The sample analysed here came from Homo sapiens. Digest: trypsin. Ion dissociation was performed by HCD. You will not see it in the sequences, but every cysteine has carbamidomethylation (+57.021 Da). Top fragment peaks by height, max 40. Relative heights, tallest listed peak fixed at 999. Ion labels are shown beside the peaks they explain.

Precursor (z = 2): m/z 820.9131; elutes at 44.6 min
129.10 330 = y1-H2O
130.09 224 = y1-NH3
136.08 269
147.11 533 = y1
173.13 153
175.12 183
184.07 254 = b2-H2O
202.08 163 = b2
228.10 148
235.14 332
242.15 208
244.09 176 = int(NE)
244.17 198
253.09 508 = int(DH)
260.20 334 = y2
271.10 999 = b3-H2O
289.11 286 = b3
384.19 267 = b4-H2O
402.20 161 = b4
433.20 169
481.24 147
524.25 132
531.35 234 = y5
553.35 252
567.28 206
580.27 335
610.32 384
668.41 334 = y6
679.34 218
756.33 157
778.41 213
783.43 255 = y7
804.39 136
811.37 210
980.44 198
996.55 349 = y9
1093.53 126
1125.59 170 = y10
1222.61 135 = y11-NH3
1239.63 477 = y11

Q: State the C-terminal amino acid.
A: The residue is lysine (K).

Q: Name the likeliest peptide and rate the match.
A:
#1 (carb)-ASSLNENVDHSALLK, probability 99%

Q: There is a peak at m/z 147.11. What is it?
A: m/z 147.11 is y1: the last residue (K), charge 1+.

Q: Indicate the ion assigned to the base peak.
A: m/z 271.10 is due to b3-H2O, that is, the first 3 residues (ASS), charge 1+ after loss of water.

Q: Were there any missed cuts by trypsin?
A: The peptide contains none.